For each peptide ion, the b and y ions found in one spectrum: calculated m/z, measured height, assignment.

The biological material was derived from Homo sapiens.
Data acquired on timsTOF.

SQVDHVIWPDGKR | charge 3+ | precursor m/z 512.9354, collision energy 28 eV
add_peak(303.21, 223)(y2+) add_peak(315.17, 199)(b3+) add_peak(360.24, 375)(y3+) add_peak(379.70, 426)(y6++) add_peak(475.26, 390)(y4+) add_peak(554.31, 390)(y9++) add_peak(567.25, 159)(b5+) add_peak(572.32, 585)(y5+) add_peak(589.29, 311)(b10++) add_peak(611.82, 359)(y10++)
add_peak(661.35, 629)(y11++) add_peak(666.32, 203)(b6+) add_peak(725.38, 490)(y12++) add_peak(758.39, 590)(y6+) add_peak(779.40, 1000)(b7+) add_peak(871.48, 434)(y7+) add_peak(965.48, 378)(b8+)

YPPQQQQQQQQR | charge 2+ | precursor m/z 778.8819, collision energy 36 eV
add_peak(261.12, 796)(b2+) add_peak(486.23, 749)(b4+) add_peak(559.29, 340)(y4+) add_peak(614.29, 469)(b5+) add_peak(687.35, 252)(y5+) add_peak(742.35, 415)(b6+) add_peak(815.41, 660)(y6+) add_peak(943.47, 538)(y7+) add_peak(1071.53, 401)(y8+) add_peak(1126.53, 218)(b9+)
add_peak(1199.59, 1000)(y9+) add_peak(1296.64, 782)(y10+)

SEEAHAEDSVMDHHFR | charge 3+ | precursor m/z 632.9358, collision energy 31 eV
add_peak(217.08, 417)(b2+) add_peak(298.66, 1000)(y4++) add_peak(322.19, 439)(y2+) add_peak(346.12, 472)(b3+) add_peak(417.16, 605)(b4+) add_peak(421.69, 911)(y6++) add_peak(459.25, 978)(y3+) add_peak(471.22, 928)(y7++) add_peak(478.68, 722)(b9++) add_peak(514.74, 600)(y8++)
add_peak(528.22, 194)(b10++) add_peak(554.22, 539)(b5+) add_peak(572.25, 739)(y9++) add_peak(596.31, 944)(y4+) add_peak(625.26, 428)(b6+) add_peak(636.77, 594)(y10++) add_peak(672.29, 961)(y11++) add_peak(711.33, 467)(y5+) add_peak(719.78, 244)(b13++) add_peak(740.82, 867)(y12++)
add_peak(754.30, 278)(b7+) add_peak(776.34, 600)(y13++) add_peak(788.31, 594)(b14++) add_peak(840.86, 917)(y14++) add_peak(842.37, 378)(y6+) add_peak(861.84, 939)(b15++) add_peak(869.33, 361)(b8+) add_peak(941.44, 339)(y7+) add_peak(956.36, 478)(b9+) add_peak(1028.47, 478)(y8+)
add_peak(1055.43, 172)(b10+) add_peak(1143.50, 222)(y9+) add_peak(1186.47, 261)(b11+) add_peak(1272.54, 428)(y10+) add_peak(1438.55, 322)(b13+)

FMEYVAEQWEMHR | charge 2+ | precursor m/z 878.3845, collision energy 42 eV
add_peak(279.12, 754)(b2+) add_peak(312.18, 653)(y2+) add_peak(408.16, 560)(b3+) add_peak(443.22, 1000)(y3+) add_peak(571.22, 523)(b4+) add_peak(572.26, 231)(y4+) add_peak(670.29, 139)(b5+) add_peak(741.33, 356)(b6+) add_peak(758.34, 681)(y5+) add_peak(870.37, 556)(b7+)
add_peak(886.40, 116)(y6+) add_peak(998.43, 245)(b8+) add_peak(1015.44, 472)(y7+) add_peak(1086.48, 366)(y8+) add_peak(1185.55, 463)(y9+) add_peak(1348.61, 319)(y10+) add_peak(1477.65, 153)(y11+)